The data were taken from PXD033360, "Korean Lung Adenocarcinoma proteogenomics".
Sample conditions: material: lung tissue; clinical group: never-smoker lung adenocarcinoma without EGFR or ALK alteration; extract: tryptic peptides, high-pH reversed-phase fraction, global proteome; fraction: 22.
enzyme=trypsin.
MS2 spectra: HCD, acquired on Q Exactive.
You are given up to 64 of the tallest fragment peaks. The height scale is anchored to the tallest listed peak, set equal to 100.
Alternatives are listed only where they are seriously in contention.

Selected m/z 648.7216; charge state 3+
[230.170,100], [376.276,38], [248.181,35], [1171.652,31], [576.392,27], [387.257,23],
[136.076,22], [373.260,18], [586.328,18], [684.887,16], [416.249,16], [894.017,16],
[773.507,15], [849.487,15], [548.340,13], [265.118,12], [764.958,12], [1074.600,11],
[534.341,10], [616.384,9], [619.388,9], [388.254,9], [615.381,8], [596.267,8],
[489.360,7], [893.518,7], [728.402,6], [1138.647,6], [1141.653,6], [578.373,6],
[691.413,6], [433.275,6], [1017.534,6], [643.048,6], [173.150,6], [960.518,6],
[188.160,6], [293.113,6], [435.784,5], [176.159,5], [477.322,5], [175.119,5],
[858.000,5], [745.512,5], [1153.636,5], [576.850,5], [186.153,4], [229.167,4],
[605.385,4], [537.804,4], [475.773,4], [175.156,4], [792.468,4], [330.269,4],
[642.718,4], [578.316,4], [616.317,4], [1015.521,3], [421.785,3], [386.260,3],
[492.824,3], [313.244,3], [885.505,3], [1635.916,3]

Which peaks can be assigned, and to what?
| m/z | ion |
|---|---|
| 376.28 | y1 +K[TMT6plex] |
| 489.36 | y2 +I |
| 576.39 | y3 +S |
| 691.41 | y4 +D |
| 792.47 | y5 +T |
| 849.49 | y6 +G |
| 1074.60 | y8 +PQ |
| 537.80 | y8^2 |
| 1171.65 | y9 +P |
| 586.33 | y9^2 |
| 764.96 | y10^2 +K[TMT6plex] |
| 416.25 | b1 +[TMT6plex]-W |
| 773.51 | b2 +K[TMT6plex] |
| 387.26 | b2^2 |
| 435.78 | b3^2 +P |
| 548.34 | b5^2 +PQ |
| 576.85 | b6^2 +G |
| 684.89 | b8^2 +TD |
| 728.40 | b9^2 +S |
| 960.52 | y7-NH3 |
| 1153.64 | y9-H2O |
| 388.25 | a1 |
| 745.51 | a2 |
| 642.72 | precursor-H2O^3 |
| 643.05 | precursor-NH3^3 |
| 596.27 | internal-PPQGTD |
| 230.17 | tag ion |

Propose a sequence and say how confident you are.
1. [TMT6plex]-WK[TMT6plex]PPQGTDSIK[TMT6plex] [99%]